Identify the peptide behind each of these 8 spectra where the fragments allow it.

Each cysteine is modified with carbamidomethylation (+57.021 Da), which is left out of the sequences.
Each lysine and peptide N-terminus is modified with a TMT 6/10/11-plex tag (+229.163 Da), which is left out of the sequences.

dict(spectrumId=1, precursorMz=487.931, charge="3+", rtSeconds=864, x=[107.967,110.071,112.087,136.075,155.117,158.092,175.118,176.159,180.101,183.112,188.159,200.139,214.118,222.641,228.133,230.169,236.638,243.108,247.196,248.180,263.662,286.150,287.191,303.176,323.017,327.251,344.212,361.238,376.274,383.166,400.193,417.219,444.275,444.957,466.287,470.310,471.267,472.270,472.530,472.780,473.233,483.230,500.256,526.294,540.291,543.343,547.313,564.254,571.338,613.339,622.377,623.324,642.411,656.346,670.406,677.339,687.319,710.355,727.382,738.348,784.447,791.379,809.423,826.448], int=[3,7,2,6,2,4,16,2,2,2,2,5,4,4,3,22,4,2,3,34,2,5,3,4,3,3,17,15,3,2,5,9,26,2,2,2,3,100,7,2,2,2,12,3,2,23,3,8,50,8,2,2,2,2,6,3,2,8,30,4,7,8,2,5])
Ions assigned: 112.087 (immonium R-NH3); 158.092 (y1-NH3); 175.118 (y1); 200.139 (int QV-CO); 214.118 (int VN); 228.133 (int QV); 230.169 (whole tag); 243.108 (int NQ); 286.150 (y2-NH3); 287.191 (b1); 303.176 (y2); 344.212 (b2); 400.193 (y3-NH3); 417.219 (y3); 444.275 (a3); 472.270 (b3); 500.256 (y4-CH4SO); 543.343 (a4); 564.254 (y4); 571.338 (b4); 613.339 (y5-CH4SO); 642.411 (a5); 670.406 (b5); 677.339 (y5); 727.382 (y6-CH4SO); 784.447 (b6); 791.379 (y6); 826.448 (y7-CH4SO)
Peptide: GGQVVNLM(ox)NQR at M+1 [confident]
Bonds covered: 10 of 10
Organism: Mus musculus
Measured neutral mass: 1460.771 Da (M+1 peak)

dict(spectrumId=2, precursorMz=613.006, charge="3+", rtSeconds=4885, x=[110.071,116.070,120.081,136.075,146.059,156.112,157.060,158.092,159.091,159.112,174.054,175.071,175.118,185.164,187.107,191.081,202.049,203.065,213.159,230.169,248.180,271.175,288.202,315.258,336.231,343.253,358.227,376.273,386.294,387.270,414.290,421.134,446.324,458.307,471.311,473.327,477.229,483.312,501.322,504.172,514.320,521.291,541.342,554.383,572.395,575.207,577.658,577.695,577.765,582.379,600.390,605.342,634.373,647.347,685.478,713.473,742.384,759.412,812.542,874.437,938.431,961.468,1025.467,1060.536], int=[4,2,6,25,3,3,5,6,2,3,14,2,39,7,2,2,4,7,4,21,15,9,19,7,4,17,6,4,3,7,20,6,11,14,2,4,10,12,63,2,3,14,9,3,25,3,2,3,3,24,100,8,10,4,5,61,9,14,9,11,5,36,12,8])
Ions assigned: 158.092 (y1-NH3); 159.091 (immonium W); 159.112 (int SV-CO); 175.071 (int SD-CO); 175.118 (y1); 185.164 (int VL-CO); 187.107 (int SV); 203.065 (int SD); 213.159 (int VL); 230.169 (whole tag); 271.175 (y2-NH3); 288.202 (y2); 315.258 (a1); 343.253 (b1); 386.294 (a2); 387.270 (y3); 414.290 (b2); 421.134 (int SDW(diox)); 458.307 (y4); 473.327 (a3); 483.312 (b3-H2O); 501.322 (b3); 541.342 (y5-CH4SO); 572.395 (a4); 582.379 (b4-H2O); 600.390 (b4); 605.342 (y5); 685.478 (a5); 713.473 (b5); 759.412 (y6-CH4SO); 812.542 (b6); 874.437 (y7-CH4SO); 938.431 (y7); 961.468 (y8-CH4SO); 1025.467 (y8); 1060.536 (y9-CH4SO)
Peptide: LASVLVSDW(diox)M(ox)AVIR [probable]
Bonds covered: 12 of 13
Organism: Mus musculus
Measured neutral mass: 1835.996 Da

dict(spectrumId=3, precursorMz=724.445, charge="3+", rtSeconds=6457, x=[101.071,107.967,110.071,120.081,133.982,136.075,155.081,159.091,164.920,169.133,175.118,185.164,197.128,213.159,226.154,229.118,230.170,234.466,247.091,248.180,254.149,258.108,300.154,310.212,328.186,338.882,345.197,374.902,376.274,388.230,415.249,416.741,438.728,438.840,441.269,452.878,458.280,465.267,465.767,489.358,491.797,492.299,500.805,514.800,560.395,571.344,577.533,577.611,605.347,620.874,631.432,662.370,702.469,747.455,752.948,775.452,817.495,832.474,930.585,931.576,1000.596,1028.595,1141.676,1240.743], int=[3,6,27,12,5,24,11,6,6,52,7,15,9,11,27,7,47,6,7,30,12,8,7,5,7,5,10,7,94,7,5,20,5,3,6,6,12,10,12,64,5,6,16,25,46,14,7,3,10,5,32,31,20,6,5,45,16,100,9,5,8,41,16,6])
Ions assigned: 120.081 (immonium F); 155.081 (int GP); 169.133 (int PV-CO); 185.164 (int VL-CO); 197.128 (int PV); 213.159 (int VL); 229.118 (int LD); 230.170 (whole tag); 254.149 (int GPV); 258.108 (int DAA); 300.154 (int LDA); 310.212 (int PVL); 328.186 (int VLD); 345.197 (b1); 376.274 (y1); 441.269 (int LVLD); 458.280 (b2); 489.358 (y2); 560.395 (y3); 605.347 (b3); 631.432 (y4); 662.370 (b4); 702.469 (y5); 747.455 (a5); 775.452 (b5); 817.495 (y6); 832.474 (b6); 930.585 (y7); 1000.596 (a8); 1028.595 (b8); 1141.676 (b9); 1240.743 (b10)
Peptide: DIFGLGPVLVLDAAALK at M+1 [confident]
Bonds covered: 15 of 16
Organism: Mus musculus
Measured neutral mass: 2170.313 Da (M+1 peak)

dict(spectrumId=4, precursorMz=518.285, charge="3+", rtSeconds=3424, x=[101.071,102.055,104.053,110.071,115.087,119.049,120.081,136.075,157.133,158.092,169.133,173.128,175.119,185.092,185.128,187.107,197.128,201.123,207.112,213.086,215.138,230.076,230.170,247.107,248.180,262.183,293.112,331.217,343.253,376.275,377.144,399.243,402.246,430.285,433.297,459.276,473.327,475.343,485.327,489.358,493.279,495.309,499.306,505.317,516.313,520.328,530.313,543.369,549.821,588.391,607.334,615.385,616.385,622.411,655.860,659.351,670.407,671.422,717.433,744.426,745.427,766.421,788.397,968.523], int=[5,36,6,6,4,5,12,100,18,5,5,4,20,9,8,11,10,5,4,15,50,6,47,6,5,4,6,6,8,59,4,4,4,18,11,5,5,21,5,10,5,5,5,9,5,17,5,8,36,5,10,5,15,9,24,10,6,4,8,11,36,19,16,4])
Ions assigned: 101.071 (immonium Q); 102.055 (immonium E); 104.053 (immonium M); 230.170 (whole tag); 331.217 (b1); 376.275 (y1); 433.297 (y2); 459.276 (b2); 520.328 (y3); 530.313 (b3); 616.385 (y4-NH3); 659.351 (b4); 788.397 (b5)
Peptide: TQAEEMLSGK at M+1 [confident]
Bonds covered: 8 of 9
Organism: Mus musculus
Measured neutral mass: 1551.833 Da (M+1 peak)

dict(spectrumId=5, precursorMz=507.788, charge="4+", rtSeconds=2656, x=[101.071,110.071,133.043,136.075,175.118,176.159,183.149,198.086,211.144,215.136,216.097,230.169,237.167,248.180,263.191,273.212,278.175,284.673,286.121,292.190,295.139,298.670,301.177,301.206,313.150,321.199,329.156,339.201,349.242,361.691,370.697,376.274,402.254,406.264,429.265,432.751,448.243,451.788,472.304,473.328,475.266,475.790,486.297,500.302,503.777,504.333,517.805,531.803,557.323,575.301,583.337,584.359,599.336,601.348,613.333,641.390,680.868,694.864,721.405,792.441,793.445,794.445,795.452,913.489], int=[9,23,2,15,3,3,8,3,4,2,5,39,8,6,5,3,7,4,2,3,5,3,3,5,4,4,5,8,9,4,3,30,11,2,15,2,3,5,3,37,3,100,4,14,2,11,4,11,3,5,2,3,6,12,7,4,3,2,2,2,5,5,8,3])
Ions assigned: 101.071 (immonium Q); 230.169 (whole tag); 237.167 (y2^2+); 273.212 (a1); 295.139 (int PSQ-H2O); 301.206 (b1); 313.150 (int PSQ); 339.201 (int QPL); 376.274 (y1); 429.265 (b2); 472.304 (a3); 473.328 (y2); 500.302 (b3); 557.323 (y8^2+); 583.337 (b4-H2O); 584.359 (y3-NH3); 601.348 (b4); 913.489 (b7)
Peptide: AQATPSQPLQSSQPK at M+2 [confident]
Bonds covered: 7 of 14
Organism: Mus musculus
Measured neutral mass: 2027.123 Da (M+2 peak)

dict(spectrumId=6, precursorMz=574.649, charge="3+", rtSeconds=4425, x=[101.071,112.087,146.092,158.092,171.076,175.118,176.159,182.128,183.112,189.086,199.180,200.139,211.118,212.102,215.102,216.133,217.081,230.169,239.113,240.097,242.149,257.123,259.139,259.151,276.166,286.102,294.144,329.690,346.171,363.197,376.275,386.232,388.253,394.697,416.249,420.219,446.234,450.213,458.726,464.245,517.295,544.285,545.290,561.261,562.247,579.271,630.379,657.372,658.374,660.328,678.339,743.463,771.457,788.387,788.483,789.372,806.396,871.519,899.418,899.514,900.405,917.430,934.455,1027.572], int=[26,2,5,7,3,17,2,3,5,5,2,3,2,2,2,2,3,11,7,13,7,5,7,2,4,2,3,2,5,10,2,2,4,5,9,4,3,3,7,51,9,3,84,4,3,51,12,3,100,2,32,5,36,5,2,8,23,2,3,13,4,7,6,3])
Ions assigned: 101.071 (immonium Q); 112.087 (immonium R-NH3); 158.092 (y1-NH3); 175.118 (y1); 189.086 (int DT-CO); 215.102 (int VD); 217.081 (int DT); 230.169 (whole tag); 242.149 (int LQ); 257.123 (int QQ); 259.139 (y2-NH3); 276.166 (y2); 388.253 (a1); 416.249 (b1); 517.295 (a2); 545.290 (b2); 630.379 (a3); 658.374 (b3); 743.463 (a4); 771.457 (b4); 871.519 (a5); 899.514 (b5); 1027.572 (b6)
Peptide: WELLQQVDTTTR at M+3 [confident]
Bonds covered: 8 of 11
Organism: Mus musculus
Measured neutral mass: 1720.925 Da (M+3 peak)

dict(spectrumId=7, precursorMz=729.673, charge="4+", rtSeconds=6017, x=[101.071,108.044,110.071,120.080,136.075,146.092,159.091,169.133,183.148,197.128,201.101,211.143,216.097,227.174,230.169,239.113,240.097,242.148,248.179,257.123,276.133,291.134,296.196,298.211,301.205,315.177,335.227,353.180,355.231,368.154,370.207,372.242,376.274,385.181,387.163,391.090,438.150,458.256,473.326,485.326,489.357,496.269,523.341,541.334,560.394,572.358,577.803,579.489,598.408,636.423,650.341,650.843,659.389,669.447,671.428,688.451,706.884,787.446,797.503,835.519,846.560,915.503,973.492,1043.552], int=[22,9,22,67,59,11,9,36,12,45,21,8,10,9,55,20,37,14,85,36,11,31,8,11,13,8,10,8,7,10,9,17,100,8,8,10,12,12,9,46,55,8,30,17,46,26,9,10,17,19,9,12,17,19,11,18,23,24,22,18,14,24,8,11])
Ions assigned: 101.071 (immonium Q); 120.080 (immonium F); 230.169 (whole tag); 298.211 (int LAL); 301.205 (b1); 370.207 (int QQL); 372.242 (b2); 376.274 (y1); 385.181 (int QQQ); 485.326 (b3); 489.357 (y2); 560.394 (y3); 572.358 (b4); 659.389 (b5); 671.428 (y4-NH3); 688.451 (y4); 787.446 (b6); 835.519 (y5); 915.503 (b7)
Peptide: AALSSQQQQQLALLLQ(deam)QFQALK at M+1 [unlikely]; or AALSSQQQQQLALLLQQFQALK at M+2 [unlikely]; or AALSSQQQQQLALLLQQ(deam)FQALK at M+1 [unlikely]
Deamidation and a 13C precursor both add about 1 Da.
Organism: Mus musculus
Measured neutral mass: 2914.663 Da (M+1 peak)

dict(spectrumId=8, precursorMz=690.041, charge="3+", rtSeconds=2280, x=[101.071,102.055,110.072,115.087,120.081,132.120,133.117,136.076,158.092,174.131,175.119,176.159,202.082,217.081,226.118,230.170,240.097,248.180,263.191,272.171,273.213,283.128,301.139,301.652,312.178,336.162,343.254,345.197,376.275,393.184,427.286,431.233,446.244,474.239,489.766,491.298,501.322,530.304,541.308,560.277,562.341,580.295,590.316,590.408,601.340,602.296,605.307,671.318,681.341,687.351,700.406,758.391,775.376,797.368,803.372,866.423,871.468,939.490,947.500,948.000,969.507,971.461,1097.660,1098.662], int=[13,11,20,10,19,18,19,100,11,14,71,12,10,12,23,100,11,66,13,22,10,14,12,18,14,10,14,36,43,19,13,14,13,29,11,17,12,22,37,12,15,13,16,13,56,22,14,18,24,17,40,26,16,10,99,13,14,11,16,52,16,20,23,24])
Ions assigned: 101.071 (immonium Q); 102.055 (immonium E); 158.092 (y1-NH3); 175.119 (y1); 230.170 (whole tag); 272.171 (y2); 345.197 (b1); 446.244 (a2); 474.239 (b2); 602.296 (b3); 671.318 (b4-H2O); 775.376 (a5); 803.372 (b5); 947.500 (b13^2+); 971.461 (b7); 1097.660 (y7); 1098.662 (y7 M+1)
Peptide: DEQSNPAP(ox)QVQKPR [unlikely]
Measured neutral mass: 2067.101 Da

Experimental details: The sample originates from Mus musculus. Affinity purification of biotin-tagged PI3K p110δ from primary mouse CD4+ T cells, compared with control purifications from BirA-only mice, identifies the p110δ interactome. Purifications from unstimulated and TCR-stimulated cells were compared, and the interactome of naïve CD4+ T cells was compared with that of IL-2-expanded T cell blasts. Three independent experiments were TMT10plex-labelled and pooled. enzyme=trypsin. Spectra from Q Exactive Plus, fragmentation method HCD.